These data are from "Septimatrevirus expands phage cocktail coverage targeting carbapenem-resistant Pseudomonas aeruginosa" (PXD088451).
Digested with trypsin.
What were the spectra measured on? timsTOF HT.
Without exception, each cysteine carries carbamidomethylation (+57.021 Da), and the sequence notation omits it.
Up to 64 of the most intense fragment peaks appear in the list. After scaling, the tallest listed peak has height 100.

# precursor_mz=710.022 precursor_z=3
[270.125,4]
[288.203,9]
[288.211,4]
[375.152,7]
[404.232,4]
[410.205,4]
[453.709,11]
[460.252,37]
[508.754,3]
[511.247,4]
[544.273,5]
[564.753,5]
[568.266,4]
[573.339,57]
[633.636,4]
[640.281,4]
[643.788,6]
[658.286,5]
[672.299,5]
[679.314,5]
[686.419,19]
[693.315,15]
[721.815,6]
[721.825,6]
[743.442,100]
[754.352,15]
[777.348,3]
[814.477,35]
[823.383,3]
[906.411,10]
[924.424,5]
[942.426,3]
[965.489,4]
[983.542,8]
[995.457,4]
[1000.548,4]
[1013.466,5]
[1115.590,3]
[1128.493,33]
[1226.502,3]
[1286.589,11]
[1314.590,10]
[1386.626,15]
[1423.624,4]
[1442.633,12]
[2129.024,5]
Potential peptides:
  TPPSQGWSTADWAGIIGDIR (confidence 98%)
Mods: none
Elemental formula: C95H142N26O30
Explained intensity: 73%
Cleavages seen: 13 of 19
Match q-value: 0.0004
From protein: Capsid and scaffold protein (A0A6M4B771)
Neutral mass: 2127.044 Da
Order not fixed by the main ion series: T1-P2, P3-Q5, S8-T9, G17-D18, I19-R20
Peak annotations:
mz,ion
288.203,y2+
460.252,y4+
573.339,y5+
686.419,y6+
743.442,y7+
814.477,y8+
1000.548,y9+
1115.590,y10+
965.489,y18++
511.247,b5+
568.266,b6+
754.352,b7+
942.426,b9+
1013.466,b10+
1128.493,b11+
1314.590,b12+
1442.633,b14+
983.542,y9-NH3+
823.383,b8-H2O+
924.424,b9-H2O+
995.457,b10-H2O+
375.152,int(STAD)
410.205,int(PPSQ)